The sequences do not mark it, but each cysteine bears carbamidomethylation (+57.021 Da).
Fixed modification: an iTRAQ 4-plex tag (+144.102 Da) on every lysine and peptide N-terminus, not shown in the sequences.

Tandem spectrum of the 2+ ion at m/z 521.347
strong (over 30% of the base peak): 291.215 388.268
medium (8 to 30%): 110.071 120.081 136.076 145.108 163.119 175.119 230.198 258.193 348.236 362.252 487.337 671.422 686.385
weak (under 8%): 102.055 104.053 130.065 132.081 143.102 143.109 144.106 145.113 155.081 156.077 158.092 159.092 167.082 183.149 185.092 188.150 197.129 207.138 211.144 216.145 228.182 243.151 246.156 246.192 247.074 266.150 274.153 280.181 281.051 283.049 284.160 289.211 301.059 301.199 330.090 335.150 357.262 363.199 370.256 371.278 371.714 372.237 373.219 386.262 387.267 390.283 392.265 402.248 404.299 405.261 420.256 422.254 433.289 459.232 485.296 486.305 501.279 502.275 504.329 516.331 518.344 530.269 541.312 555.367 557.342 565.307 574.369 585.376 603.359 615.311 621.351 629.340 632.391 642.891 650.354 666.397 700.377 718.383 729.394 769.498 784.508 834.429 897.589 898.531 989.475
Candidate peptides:
1) ILPSVPK - 0.99
Elemental formula: C44[13C]6H88N10[15N]2O11
Monoisotopic mass: 1040.6838 Da
Intensity explained: 45%
From protein: Prostaglandin G/H synthase 1 (Ptgs1, P22437)
Residues: 153-159
Protein's organism: Mus musculus
Observed mass: 1040.679 Da
Order not shown by the fragments: none
Identified fragments: 388.268 (y2) | 291.215 (y1) | 145.108 (tag ion) | 671.422 (y5) | 258.193 (b1) | 230.198 (a1) | 487.337 (y3) | 557.342 (y4-NH3) | 371.278 (b2) | 784.508 (y6) | 266.150 (internal-PSV-H2O) | 284.160 (internal-PSV) | 574.369 (y4) | 555.367 (b4) | 370.256 (y2-H2O)

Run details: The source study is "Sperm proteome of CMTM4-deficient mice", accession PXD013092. Sample species: Mus musculus. Sample details: material: sperm; itraq mix: Cmtm4 knockout and wild type. Protease used: trypsin. These spectra were measured on Q Exactive.